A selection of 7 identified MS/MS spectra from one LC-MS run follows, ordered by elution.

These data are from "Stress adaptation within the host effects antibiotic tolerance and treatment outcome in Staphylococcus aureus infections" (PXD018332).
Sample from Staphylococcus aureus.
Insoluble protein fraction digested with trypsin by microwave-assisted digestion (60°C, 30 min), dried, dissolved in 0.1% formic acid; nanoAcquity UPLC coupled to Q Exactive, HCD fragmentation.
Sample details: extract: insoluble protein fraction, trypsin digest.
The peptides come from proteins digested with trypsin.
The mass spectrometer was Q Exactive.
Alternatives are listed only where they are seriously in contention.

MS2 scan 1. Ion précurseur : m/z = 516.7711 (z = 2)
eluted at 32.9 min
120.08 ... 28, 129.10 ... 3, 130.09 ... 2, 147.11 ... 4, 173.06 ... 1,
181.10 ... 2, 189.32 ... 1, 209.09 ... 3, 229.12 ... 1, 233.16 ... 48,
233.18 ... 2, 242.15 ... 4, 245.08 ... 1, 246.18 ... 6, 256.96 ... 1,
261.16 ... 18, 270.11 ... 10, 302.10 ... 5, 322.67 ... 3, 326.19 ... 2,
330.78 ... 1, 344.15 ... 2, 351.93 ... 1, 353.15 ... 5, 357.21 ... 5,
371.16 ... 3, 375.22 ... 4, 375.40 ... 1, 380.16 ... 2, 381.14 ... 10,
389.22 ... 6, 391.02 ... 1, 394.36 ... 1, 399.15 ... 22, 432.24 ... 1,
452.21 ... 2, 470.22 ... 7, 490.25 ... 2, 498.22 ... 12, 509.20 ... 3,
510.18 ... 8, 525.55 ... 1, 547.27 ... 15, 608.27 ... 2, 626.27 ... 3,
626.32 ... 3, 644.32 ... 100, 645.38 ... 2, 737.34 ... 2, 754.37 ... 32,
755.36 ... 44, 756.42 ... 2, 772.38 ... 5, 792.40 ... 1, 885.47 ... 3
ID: FLQPGDEVK (prob. 99%)
Error: -1.1 ppm
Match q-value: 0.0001
Assigned peaks:
* 147.11 = y(1) +K
* 246.18 = y(2) +V
* 375.22 = y(3) +E
* 490.25 = y(4) +D
* 547.27 = y(5) +G
* 644.32 = y(6) +P
* 322.67 = y(6)++
* 772.38 = y(7) +Q
* 885.47 = y(8) +L
* 261.16 = b(2) +FL
* 389.22 = b(3) +Q
* 129.10 = y(1)-H2O
* 130.09 = y(1)-NH3
* 357.21 = y(3)-H2O
* 626.32 = y(6)-H2O
* 754.37 = y(7)-H2O
* 755.36 = y(7)-NH3
* 233.16 = a(2)
* 173.06 = internal-GD
* 229.12 = internal-EV
* 242.15 = internal-LQ
* 245.08 = internal-DE
* 270.11 = internal-PGD
* 302.10 = internal-GDE
* 344.15 = internal-DEV
* 399.15 = internal-PGDE
* 498.22 = internal-PGDEV
* 120.08 = immonium F

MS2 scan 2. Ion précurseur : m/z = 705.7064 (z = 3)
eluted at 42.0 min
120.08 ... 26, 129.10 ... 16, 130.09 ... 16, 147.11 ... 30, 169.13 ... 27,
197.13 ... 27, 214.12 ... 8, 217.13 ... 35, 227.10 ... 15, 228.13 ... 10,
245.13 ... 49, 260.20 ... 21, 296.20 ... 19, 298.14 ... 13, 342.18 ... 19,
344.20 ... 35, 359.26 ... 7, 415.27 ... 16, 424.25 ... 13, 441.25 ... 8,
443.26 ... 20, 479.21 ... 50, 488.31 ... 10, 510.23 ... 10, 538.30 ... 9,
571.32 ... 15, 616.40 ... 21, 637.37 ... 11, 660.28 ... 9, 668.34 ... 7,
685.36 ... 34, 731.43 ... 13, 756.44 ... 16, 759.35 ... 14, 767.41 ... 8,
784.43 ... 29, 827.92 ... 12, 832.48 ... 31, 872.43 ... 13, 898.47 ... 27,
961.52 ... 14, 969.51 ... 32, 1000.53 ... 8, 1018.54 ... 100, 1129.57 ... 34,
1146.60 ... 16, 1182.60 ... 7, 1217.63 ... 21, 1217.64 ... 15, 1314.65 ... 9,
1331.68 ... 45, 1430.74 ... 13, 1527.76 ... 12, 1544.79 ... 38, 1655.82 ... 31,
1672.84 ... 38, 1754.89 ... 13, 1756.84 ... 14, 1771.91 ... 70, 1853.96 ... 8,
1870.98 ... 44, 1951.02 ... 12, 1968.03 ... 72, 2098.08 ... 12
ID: FPVVQNVNAQGETDKEVIK (prob. 99%)
Error: -1.6 ppm
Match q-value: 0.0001
Assigned peaks:
* 147.11 = y(1) +K
* 260.20 = y(2) +I
* 359.26 = y(3) +V
* 488.31 = y(4) +E
* 616.40 = y(5) +K
* 731.43 = y(6) +D
* 832.48 = y(7) +T
* 961.52 = y(8) +E
* 1018.54 = y(9) +G
* 1146.60 = y(10) +Q
* 1217.64 = y(11) +A
* 1331.68 = y(12) +N
* 1430.74 = y(13) +V
* 1544.79 = y(14) +N
* 1672.84 = y(15) +Q
* 1771.91 = y(16) +V
* 1870.98 = y(17) +V
* 1968.03 = y(18) +P
* 245.13 = b(2) +FP
* 344.20 = b(3) +V
* 443.26 = b(4) +V
* 571.32 = b(5) +Q
* 685.36 = b(6) +N
* 784.43 = b(7) +V
* 898.47 = b(8) +N
* 969.51 = b(9) +A
* 1756.84 = b(16)
* 129.10 = y(1)-H2O
* 130.09 = y(1)-NH3
* 1000.53 = y(9)-H2O
* 1129.57 = y(10)-NH3
* 1314.65 = y(12)-NH3
* 1527.76 = y(14)-NH3
* 1655.82 = y(15)-NH3
* 827.92 = y(15)-H2O++
* 1754.89 = y(16)-NH3
* 1853.96 = y(17)-NH3
* 668.34 = b(6)-NH3
* 767.41 = b(7)-NH3
* 217.13 = a(2)
* 415.27 = a(4)
* 756.44 = a(7)
* 169.13 = internal-PV-CO
* 197.13 = internal-PV
* 214.12 = internal-NV
* 228.13 = internal-VQ
* 296.20 = internal-PVV
* 342.18 = internal-VQN
* 424.25 = internal-PVVQ
* 441.25 = internal-VVQN
* 538.30 = internal-PVVQN
* 637.37 = internal-PVVQNV
* 120.08 = immonium F

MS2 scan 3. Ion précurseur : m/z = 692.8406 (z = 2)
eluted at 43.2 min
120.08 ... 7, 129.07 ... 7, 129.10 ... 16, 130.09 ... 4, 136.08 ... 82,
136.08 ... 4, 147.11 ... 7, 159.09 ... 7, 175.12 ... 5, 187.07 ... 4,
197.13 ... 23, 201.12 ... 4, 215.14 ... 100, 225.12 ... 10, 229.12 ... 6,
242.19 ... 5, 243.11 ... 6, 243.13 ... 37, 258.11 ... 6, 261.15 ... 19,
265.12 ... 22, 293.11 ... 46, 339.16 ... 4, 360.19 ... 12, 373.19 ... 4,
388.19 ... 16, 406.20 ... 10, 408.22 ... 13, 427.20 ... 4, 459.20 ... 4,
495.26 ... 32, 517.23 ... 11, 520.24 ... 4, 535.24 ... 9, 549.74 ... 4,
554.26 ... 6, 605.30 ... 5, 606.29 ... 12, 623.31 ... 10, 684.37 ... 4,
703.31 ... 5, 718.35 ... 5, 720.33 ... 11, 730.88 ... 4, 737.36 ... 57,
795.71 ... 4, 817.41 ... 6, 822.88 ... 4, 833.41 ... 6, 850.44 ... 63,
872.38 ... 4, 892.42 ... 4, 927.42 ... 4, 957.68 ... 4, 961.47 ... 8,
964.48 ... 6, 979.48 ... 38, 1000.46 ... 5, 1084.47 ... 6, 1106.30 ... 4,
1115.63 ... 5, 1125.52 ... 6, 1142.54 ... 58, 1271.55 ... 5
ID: EIYELNQSFNK (prob. 99%)
Error: -0.3 ppm
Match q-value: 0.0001
Assigned peaks:
* 147.11 = y(1) +K
* 261.15 = y(2) +N
* 408.22 = y(3) +F
* 495.26 = y(4) +S
* 623.31 = y(5) +Q
* 737.36 = y(6) +N
* 850.44 = y(7) +L
* 979.48 = y(8) +E
* 1142.54 = y(9) +Y
* 243.13 = b(2) +EI
* 406.20 = b(3) +Y
* 535.24 = b(4) +E
* 129.10 = y(1)-H2O
* 130.09 = y(1)-NH3
* 605.30 = y(5)-H2O
* 606.29 = y(5)-NH3
* 720.33 = y(6)-NH3
* 833.41 = y(7)-NH3
* 961.47 = y(8)-H2O
* 1125.52 = y(9)-NH3
* 225.12 = b(2)-H2O
* 388.19 = b(3)-H2O
* 517.23 = b(4)-H2O
* 215.14 = a(2)
* 243.11 = internal-NQ
* 265.12 = internal-YE-CO
* 293.11 = internal-YE
* 520.24 = internal-YELN
* 120.08 = immonium F
* 136.08 = immonium Y

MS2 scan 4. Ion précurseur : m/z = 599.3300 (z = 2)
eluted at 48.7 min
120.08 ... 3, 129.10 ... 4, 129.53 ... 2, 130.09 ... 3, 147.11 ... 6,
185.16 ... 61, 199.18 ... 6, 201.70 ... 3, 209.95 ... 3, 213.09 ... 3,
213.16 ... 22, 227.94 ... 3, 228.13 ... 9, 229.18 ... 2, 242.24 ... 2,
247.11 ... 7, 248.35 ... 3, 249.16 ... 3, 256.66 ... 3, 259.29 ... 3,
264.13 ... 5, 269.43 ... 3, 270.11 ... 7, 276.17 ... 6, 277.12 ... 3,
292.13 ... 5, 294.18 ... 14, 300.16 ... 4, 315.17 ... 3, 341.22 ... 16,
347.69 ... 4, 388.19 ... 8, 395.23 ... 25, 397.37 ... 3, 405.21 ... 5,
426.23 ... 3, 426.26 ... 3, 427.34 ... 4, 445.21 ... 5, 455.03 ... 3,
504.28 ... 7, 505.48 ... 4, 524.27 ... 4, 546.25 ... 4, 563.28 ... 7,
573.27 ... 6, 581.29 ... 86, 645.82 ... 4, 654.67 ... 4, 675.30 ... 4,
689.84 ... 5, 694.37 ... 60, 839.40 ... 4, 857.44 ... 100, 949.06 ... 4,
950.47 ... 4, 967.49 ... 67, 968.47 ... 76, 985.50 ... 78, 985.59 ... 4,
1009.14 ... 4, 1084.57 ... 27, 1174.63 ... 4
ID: IVQYLGETFK (prob. 99%)
Error: +1.1 ppm
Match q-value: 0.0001
Assigned peaks:
* 147.11 = y(1) +K
* 294.18 = y(2) +F
* 395.23 = y(3) +T
* 524.27 = y(4) +E
* 581.29 = y(5) +G
* 694.37 = y(6) +L
* 347.69 = y(6)++
* 857.44 = y(7) +Y
* 985.50 = y(8) +Q
* 1084.57 = y(9) +V
* 213.16 = b(2) +IV
* 341.22 = b(3) +Q
* 504.28 = b(4) +Y
* 129.10 = y(1)-H2O
* 130.09 = y(1)-NH3
* 276.17 = y(2)-H2O
* 563.28 = y(5)-H2O
* 967.49 = y(8)-H2O
* 968.47 = y(8)-NH3
* 185.16 = a(2)
* 228.13 = internal-VQ
* 264.13 = internal-QY-CO
* 292.13 = internal-QY
* 300.16 = internal-LGE
* 405.21 = internal-QYL
* 120.08 = immonium F

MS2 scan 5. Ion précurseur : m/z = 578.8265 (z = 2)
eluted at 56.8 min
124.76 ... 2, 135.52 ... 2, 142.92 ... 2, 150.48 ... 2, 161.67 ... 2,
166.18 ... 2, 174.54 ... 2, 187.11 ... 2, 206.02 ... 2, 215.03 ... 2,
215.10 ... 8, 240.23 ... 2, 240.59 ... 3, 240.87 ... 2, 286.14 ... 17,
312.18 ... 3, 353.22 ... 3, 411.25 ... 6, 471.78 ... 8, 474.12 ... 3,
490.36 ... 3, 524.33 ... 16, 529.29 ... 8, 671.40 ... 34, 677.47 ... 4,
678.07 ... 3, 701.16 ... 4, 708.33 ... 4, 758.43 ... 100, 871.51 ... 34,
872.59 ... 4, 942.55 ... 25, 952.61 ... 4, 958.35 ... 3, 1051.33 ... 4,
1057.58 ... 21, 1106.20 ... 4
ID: VDALSFIVHR (prob. 99%)
Error: -1.4 ppm
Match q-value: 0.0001
Assigned peaks:
* 312.18 = y(2) +HR
* 411.25 = y(3) +V
* 524.33 = y(4) +I
* 671.40 = y(5) +F
* 758.43 = y(6) +S
* 871.51 = y(7) +L
* 942.55 = y(8) +A
* 471.78 = y(8)++
* 1057.58 = y(9) +D
* 529.29 = y(9)++
* 215.10 = b(2) +VD
* 286.14 = b(3) +A
* 187.11 = a(2)

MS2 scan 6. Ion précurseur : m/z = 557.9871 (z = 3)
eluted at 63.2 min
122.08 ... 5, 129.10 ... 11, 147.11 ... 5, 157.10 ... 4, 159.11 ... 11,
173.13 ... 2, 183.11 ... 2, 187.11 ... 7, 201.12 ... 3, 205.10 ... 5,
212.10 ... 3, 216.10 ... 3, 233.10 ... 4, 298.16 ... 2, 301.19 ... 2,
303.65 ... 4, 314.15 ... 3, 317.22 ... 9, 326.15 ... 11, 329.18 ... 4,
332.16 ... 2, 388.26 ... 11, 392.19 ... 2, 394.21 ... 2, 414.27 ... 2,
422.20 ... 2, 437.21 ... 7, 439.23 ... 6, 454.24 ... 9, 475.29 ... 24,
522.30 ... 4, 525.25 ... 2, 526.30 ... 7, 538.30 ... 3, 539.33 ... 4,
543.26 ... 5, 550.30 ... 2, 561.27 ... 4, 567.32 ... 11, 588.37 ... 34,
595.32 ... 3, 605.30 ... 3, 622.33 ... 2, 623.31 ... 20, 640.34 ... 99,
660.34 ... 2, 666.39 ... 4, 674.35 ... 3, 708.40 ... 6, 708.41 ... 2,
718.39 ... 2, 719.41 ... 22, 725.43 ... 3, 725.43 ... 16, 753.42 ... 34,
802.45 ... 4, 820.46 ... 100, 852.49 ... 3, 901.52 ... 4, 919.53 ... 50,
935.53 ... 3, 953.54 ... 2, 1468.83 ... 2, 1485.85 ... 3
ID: SVKPNNIVTMLSAGIK (prob. 99%)
Error: +0.3 ppm
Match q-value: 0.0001
Assigned peaks:
* 147.11 = y(1) +K
* 317.22 = y(3) +GI
* 159.11 = y(3)++
* 388.26 = y(4) +A
* 475.29 = y(5) +S
* 588.37 = y(6) +L
* 719.41 = y(7) +M
* 820.46 = y(8) +T
* 919.53 = y(9) +V
* 1485.85 = y(14)
* 187.11 = b(2) +SV
* 526.30 = b(5) +KPN
* 640.34 = b(6) +N
* 753.42 = b(7) +I
* 852.49 = b(8) +V
* 953.54 = b(9) +T
* 129.10 = y(1)-H2O
* 802.45 = y(8)-H2O
* 901.52 = y(9)-H2O
* 1468.83 = y(14)-NH3
* 622.33 = b(6)-H2O
* 623.31 = b(6)-NH3
* 935.53 = b(9)-H2O
* 725.43 = a(7)
* 173.13 = internal-VT-CO
* 183.11 = internal-VT-H2O
* 201.12 = internal-VT
* 205.10 = internal-TM-CO
* 212.10 = internal-PN
* 216.10 = internal-SAG
* 233.10 = internal-TM
* 314.15 = internal-VTM-H2O
* 326.15 = internal-PNN
* 329.18 = internal-LSAG
* 332.16 = internal-VTM
* 439.23 = internal-PNNI
* 454.24 = internal-KPNN
* 538.30 = internal-PNNIV

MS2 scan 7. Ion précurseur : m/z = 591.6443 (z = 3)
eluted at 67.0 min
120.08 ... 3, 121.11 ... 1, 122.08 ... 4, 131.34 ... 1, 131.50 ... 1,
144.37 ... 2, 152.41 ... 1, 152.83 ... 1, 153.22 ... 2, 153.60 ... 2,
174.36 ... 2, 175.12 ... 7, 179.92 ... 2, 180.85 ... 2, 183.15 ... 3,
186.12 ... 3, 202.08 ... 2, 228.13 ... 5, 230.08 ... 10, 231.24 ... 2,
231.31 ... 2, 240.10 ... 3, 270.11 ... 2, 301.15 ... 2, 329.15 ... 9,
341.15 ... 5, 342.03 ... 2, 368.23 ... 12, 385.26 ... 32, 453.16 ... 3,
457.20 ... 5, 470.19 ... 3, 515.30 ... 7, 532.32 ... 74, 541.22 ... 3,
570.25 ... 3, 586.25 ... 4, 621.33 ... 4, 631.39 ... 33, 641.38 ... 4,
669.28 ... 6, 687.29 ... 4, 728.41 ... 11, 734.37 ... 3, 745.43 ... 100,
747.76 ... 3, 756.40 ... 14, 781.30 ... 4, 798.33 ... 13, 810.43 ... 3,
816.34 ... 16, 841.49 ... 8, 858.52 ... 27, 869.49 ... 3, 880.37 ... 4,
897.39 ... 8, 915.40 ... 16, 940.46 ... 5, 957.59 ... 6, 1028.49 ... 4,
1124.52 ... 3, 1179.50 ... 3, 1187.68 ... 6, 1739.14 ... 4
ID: NDVQETEVINVFPIR (prob. 99%)
Error: +0.3 ppm
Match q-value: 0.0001
Assigned peaks:
* 175.12 = y(1) +R
* 385.26 = y(3) +PI
* 532.32 = y(4) +F
* 631.39 = y(5) +V
* 745.43 = y(6) +N
* 858.52 = y(7) +I
* 957.59 = y(8) +V
* 1187.68 = y(10) +TE
* 230.08 = b(2) +ND
* 329.15 = b(3) +V
* 457.20 = b(4) +Q
* 586.25 = b(5) +E
* 687.29 = b(6) +T
* 816.34 = b(7) +E
* 915.40 = b(8) +V
* 1028.49 = b(9) +I
* 368.23 = y(3)-NH3
* 515.30 = y(4)-NH3
* 728.41 = y(6)-NH3
* 841.49 = y(7)-NH3
* 669.28 = b(6)-H2O
* 798.33 = b(7)-H2O
* 897.39 = b(8)-H2O
* 1124.52 = b(10)-H2O
* 202.08 = a(2)
* 301.15 = a(3)
* 228.13 = internal-VQ
* 120.08 = immonium F